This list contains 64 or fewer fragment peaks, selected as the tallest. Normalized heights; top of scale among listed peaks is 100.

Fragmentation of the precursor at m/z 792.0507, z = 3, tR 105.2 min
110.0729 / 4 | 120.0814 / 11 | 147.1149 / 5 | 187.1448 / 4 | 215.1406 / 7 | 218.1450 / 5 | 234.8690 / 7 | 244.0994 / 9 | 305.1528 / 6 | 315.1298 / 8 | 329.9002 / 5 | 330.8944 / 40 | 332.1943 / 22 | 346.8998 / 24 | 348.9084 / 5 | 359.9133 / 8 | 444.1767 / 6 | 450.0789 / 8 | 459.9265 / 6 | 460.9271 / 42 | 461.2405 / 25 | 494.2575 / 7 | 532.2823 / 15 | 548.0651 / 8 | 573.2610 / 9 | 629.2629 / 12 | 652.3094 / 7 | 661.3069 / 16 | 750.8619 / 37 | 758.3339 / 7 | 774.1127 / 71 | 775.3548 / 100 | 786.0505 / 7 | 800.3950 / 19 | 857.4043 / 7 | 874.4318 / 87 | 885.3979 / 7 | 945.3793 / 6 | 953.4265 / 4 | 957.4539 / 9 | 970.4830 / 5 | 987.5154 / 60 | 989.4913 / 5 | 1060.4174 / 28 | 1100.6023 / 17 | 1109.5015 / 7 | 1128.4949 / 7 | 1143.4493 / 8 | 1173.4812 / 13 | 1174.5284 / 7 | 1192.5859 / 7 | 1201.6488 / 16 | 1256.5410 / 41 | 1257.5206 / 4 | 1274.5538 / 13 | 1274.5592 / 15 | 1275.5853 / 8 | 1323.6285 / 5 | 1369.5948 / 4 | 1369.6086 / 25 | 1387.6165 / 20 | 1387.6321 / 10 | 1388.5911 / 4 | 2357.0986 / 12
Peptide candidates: {"GGFAM(ox)VHDNDITILVNEAENAK": "95%"}
PTMs: oxidation on M5; Formula: C101H160N28O36S; Share of listed intensity explained: 64%; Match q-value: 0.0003; Neutral mass: 2373.130 Da; Residues whose order the peaks leave open: G1-N9, N20-A21
Interpreted peaks:
110.0729 / 4 = immonium H | 120.0814 / 11 = immonium F | 147.1149 / 5 = y1 | 187.1448 / 4 = internal IT-CO | 215.1406 / 7 = internal IT | 218.1450 / 5 = unknown | 234.8690 / 7 = unknown | 244.0994 / 9 = unknown | 305.1528 / 6 = unknown | 315.1298 / 8 = internal NEA | 329.9002 / 5 = unknown | 330.8944 / 40 = unknown | 332.1943 / 22 = y3 | 346.8998 / 24 = unknown | 348.9084 / 5 = unknown | 359.9133 / 8 = unknown | 444.1767 / 6 = internal NEAE | 450.0789 / 8 = unknown | 459.9265 / 6 = unknown | 460.9271 / 42 = unknown | 461.2405 / 25 = y4 | 494.2575 / 7 = y9++ | 532.2823 / 15 = y5 | 548.0651 / 8 = unknown | 573.2610 / 9 = unknown | 629.2629 / 12 = b12-NH3++ | 652.3094 / 7 = unknown | 661.3069 / 16 = y6 | 750.8619 / 37 = b14++ | 758.3339 / 7 = y7-NH3 | 774.1127 / 71 = unknown | 775.3548 / 100 = y7 | 786.0505 / 7 = prec-H2O+++ | 800.3950 / 19 = b15++ | 857.4043 / 7 = b16++ | 874.4318 / 87 = y8 | 885.3979 / 7 = unknown | 945.3793 / 6 = b9 | 953.4265 / 4 = unknown | 957.4539 / 9 = b18++ | 970.4830 / 5 = y9-NH3 | 987.5154 / 60 = y9 | 989.4913 / 5 = unknown | 1060.4174 / 28 = b10 | 1100.6023 / 17 = y10 | 1109.5015 / 7 = b11-CH4SO | 1128.4949 / 7 = unknown | 1143.4493 / 8 = unknown | 1173.4812 / 13 = b11 | 1174.5284 / 7 = unknown | 1192.5859 / 7 = unknown | 1201.6488 / 16 = y11 | 1256.5410 / 41 = b12-H2O | 1257.5206 / 4 = b12-NH3 | 1274.5538 / 13 = b12 | 1274.5592 / 15 = unknown | 1275.5853 / 8 = unknown | 1323.6285 / 5 = b13-CH4SO | 1369.5948 / 4 = unknown | 1369.6086 / 25 = b13-H2O | 1387.6165 / 20 = unknown | 1387.6321 / 10 = b13 | 1388.5911 / 4 = unknown | 2357.0986 / 12 = unknown

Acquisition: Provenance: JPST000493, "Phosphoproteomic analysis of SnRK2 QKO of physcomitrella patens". The study looks for phosphoproteins that act downstream of SnRK2 protein kinases in abscisic acid (ABA) signalling in the moss Physcomitrella patens. Phosphoproteomes of a SnRK2 quadruple knockout mutant were measured by label-free LC-MS/MS, presumably alongside wild type. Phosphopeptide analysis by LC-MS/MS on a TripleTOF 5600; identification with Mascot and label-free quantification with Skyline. The sample: organism: Physcomitrella patens. The protease used was trypsin. Instrument | TripleTOF 5600.